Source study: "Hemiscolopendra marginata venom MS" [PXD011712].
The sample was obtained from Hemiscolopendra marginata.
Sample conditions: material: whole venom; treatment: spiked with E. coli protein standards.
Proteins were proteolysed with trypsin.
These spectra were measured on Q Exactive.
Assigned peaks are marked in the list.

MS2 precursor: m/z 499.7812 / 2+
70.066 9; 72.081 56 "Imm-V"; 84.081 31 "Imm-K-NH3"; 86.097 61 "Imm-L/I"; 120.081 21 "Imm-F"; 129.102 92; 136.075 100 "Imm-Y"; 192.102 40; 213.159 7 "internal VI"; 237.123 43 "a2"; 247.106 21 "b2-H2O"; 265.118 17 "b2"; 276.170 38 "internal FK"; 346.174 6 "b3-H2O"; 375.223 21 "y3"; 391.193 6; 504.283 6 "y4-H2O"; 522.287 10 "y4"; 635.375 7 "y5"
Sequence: YTVIFKDL
ID confidence: 99%
Molecular formula: C49H75N9O13
Monoisotopic mass: 997.5484 Da
Matched intensity: 75%
Cleavages seen: 4 of 7
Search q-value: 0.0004
Stretches of unproven order: Y1-T2, K6-L8